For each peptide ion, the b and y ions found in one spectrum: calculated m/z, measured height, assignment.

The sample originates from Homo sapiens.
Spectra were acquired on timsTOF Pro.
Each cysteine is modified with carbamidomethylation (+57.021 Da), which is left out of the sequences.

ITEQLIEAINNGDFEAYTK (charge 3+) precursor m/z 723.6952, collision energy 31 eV
BEGIN PEAKS
- 472.240 | 100 (b4)
- 636.299 | 85 (y11(2+))
- 758.372 | 83 (y6)
- 698.408 | 82 (b6)
- 482.261 | 75 (y4)
- 585.324 | 59 (b5)
- 827.451 | 57 (b7)
- 792.881 | 55 (y14(2+))
- 437.203 | 54 (y7(2+))
- 579.757 | 46 (y10(2+))
- 930.420 | 45 (y8)
- 1158.506 | 40 (y10)
- 873.399 | 36 (y7)
- 611.304 | 32 (y5)
- 248.160 | 26 (y2)
- 411.224 | 25 (y3)
- 1011.572 | 22 (b9)
- 1044.463 | 20 (y9)
- 1239.658 | 17 (b11)
- 898.488 | 11 (b8)
END PEAKS

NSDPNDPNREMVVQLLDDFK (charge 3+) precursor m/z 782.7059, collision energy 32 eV
BEGIN PEAKS
- 1015.504 | 100 (y17(2+))
- 734.828 | 91 (b13(2+))
- 439.735 | 90 (y7(2+))
- 685.294 | 81 (b12(2+))
- 911.941 | 74 (b16(2+))
- 489.269 | 72 (y8(2+))
- 505.718 | 69 (b9(2+))
- 909.956 | 66 (y15(2+))
- 852.443 | 61 (y14(2+))
- 977.530 | 61 (y8)
- 878.462 | 58 (y7)
- 1073.018 | 58 (y18(2+))
- 637.319 | 56 (y5)
- 855.399 | 56 (b15(2+))
- 524.235 | 54 (y4)
- 635.759 | 52 (b11(2+))
- 570.239 | 48 (b10(2+))
- 604.323 | 46 (y10(2+))
- 798.857 | 46 (b14(2+))
- 317.109 | 41 (b3)
- 1116.534 | 40 (y19(2+))
- 294.181 | 39 (y2)
- 409.208 | 37 (y3)
- 1207.639 | 26 (y10)
- 643.232 | 15 (b6)
- 750.403 | 15 (y6)
- 1076.599 | 8 (y9)
END PEAKS

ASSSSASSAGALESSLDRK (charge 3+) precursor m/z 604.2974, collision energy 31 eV
BEGIN PEAKS
- 783.392 | 100 (y16(2+))
- 696.360 | 88 (y14(2+))
- 834.432 | 81 (y7)
- 617.325 | 77 (y12(2+))
- 660.841 | 75 (y13(2+))
- 474.261 | 63 (y8(2+))
- 739.876 | 62 (y15(2+))
- 705.389 | 57 (y6)
- 826.908 | 46 (y17(2+))
- 303.214 | 44 (y2)
- 573.809 | 41 (y11(2+))
- 333.140 | 38 (b4)
- 1146.611 | 38 (y11)
- 509.780 | 32 (y9(2+))
- 870.424 | 32 (y18(2+))
- 418.241 | 32 (y3)
- 531.325 | 30 (y4)
- 1075.574 | 28 (y10)
- 538.291 | 27 (y10(2+))
- 947.516 | 27 (y8)
- 246.108 | 26 (b3)
- 1233.643 | 26 (y12)
- 618.357 | 22 (y5)
- 1320.675 | 22 (y13)
- 736.311 | 21 (b9)
- 864.369 | 20 (b11)
- 1018.553 | 20 (y9)
- 420.173 | 19 (b5)
- 491.210 | 18 (b6)
- 578.242 | 16 (b7)
- 793.332 | 13 (b10)
- 665.274 | 9 (b8)
- 1565.777 | 4 (y16)
END PEAKS

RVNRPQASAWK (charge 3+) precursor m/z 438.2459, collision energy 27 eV
BEGIN PEAKS
- 490.773 | 100 (b9(2+))
- 583.812 | 81 (b10(2+))
- 623.374 | 72 (b5)
- 491.261 | 57 (y4)
- 376.220 | 47 (b6(2+))
- 411.738 | 44 (b7(2+))
- 562.298 | 38 (y5)
- 333.192 | 34 (y2)
- 370.220 | 26 (b3)
- 455.254 | 24 (b8(2+))
END PEAKS

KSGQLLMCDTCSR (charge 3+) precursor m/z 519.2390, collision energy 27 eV
BEGIN PEAKS
- 465.167 | 100 (y7(2+))
- 627.382 | 71 (b6)
- 798.287 | 58 (y6)
- 422.182 | 47 (y3)
- 523.229 | 46 (y4)
- 638.256 | 46 (y5)
- 514.298 | 36 (b5)
END PEAKS

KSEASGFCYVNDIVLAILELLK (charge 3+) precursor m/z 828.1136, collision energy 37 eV
BEGIN PEAKS
- 679.788 | 100 (b12(2+))
- 345.177 | 79 (b3)
- 260.197 | 66 (y2)
- 1129.498 | 62 (b10)
- 503.246 | 61 (b5)
- 912.613 | 60 (y8)
- 416.214 | 52 (b4)
- 867.367 | 49 (b8)
- 560.267 | 45 (b6)
- 728.492 | 45 (y6)
- 1358.568 | 39 (b12)
- 736.330 | 37 (b13(2+))
- 799.529 | 34 (y7)
- 1011.681 | 25 (y9)
END PEAKS

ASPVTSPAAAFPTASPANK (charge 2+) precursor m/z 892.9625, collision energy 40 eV
BEGIN PEAKS
- 785.415 | 100 (y8)
- 429.246 | 89 (y4)
- 587.315 | 89 (y6)
- 1356.679 | 75 (b15)
- 543.277 | 68 (b6)
- 332.193 | 57 (y3)
- 1145.595 | 51 (y12)
- 1074.558 | 49 (y11)
- 932.484 | 49 (y9)
- 688.362 | 48 (y7)
- 1003.521 | 46 (y10)
- 782.404 | 44 (b9)
- 1000.510 | 44 (b11)
- 1242.648 | 37 (y13)
- 456.245 | 35 (b5)
- 355.198 | 34 (b4)
- 853.441 | 34 (b10)
- 640.330 | 33 (b7)
- 1529.796 | 26 (y16)
- 516.278 | 17 (y5)
- 1329.680 | 15 (y14)
- 1430.727 | 6 (y15)
END PEAKS

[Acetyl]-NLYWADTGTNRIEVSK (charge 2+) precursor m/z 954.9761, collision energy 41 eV
BEGIN PEAKS
- 1003.553 | 100 (y9)
- 690.325 | 58 (b5)
- 1219.628 | 37 (y11)
- 619.287 | 36 (b4)
- 906.399 | 30 (b7)
- 1064.468 | 26 (b9)
- 963.421 | 21 (b8)
- 1290.665 | 18 (y12)
- 946.532 | 16 (y8)
- 845.484 | 2 (y7)
END PEAKS